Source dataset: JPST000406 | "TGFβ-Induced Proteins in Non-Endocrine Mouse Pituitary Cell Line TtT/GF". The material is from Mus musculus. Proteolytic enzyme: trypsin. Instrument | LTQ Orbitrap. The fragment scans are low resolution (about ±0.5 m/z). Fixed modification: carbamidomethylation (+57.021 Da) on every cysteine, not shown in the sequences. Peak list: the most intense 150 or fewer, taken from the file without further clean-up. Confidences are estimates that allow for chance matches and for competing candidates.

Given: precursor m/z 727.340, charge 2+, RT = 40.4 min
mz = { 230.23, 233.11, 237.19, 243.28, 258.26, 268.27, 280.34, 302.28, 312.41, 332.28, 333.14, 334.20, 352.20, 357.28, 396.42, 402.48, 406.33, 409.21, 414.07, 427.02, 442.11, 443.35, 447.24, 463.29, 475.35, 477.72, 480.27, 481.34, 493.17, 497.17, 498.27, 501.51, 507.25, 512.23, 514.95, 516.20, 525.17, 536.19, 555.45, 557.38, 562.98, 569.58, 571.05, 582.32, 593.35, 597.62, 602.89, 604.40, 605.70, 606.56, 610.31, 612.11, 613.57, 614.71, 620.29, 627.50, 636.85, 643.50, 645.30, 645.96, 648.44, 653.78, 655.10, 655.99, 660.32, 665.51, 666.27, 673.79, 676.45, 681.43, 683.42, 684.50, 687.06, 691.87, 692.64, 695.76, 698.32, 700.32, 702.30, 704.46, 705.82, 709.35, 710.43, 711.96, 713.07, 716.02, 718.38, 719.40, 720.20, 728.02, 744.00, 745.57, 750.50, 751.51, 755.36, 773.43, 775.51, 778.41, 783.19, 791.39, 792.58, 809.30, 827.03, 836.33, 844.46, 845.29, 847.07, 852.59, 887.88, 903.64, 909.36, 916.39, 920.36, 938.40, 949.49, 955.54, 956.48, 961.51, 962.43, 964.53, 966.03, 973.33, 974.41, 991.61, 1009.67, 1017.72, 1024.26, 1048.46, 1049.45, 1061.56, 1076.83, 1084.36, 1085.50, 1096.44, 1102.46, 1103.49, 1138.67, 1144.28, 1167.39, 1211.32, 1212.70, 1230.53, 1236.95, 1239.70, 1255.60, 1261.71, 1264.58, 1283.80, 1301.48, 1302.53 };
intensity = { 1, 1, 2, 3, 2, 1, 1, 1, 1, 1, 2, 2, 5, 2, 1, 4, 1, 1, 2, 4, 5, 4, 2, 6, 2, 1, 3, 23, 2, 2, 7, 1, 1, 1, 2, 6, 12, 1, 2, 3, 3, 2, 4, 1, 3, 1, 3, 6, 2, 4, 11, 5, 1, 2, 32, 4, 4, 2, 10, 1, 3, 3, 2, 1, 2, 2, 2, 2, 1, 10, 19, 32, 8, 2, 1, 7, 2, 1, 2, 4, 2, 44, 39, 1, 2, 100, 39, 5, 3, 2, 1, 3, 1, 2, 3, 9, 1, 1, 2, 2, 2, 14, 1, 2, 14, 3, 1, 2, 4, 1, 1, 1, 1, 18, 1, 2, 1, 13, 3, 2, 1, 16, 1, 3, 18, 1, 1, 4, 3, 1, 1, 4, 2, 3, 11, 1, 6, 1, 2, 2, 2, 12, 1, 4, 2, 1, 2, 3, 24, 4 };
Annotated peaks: 352.20 is y3 | 463.29 is y4-H2O | 481.34 is y4 | 498.27 is b5-H2O | 516.20 is b5 | 593.35 is y5-NH3 | 610.31 is y5 | 620.29 is y11^2 | 645.30 is b6 | 681.43 is y6 | 718.38 is p-H2O^2 | 755.36 is b7-H2O | 773.43 is b7 | 809.30 is y7 | 844.46 is b8 | 845.29 is b8 iso1 | 938.40 is y8 | 955.54 is b9-H2O | 973.33 is b9 | 974.41 is b9 iso1 | 991.61 is y9-H2O | 1009.67 is y9 | 1084.36 is b10-H2O | 1102.46 is b10 | 1103.49 is b10 iso1 | 1138.67 is y10 | 1230.53 is b11 | 1239.70 is y11 | 1301.48 is b12 | 1302.53 is b12 iso1
Shortlist:
* DVTEAEQAEEQAK[+6.0201] (0.99)
Molecular formula: C52[13C]6H94N16O27
Theoretical neutral mass: 1452.6676 Da
Matched intensity: 39%
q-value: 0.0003
Species: Mus musculus
Measured neutral mass: 1452.665 Da
Order not shown by the fragments: D1-V2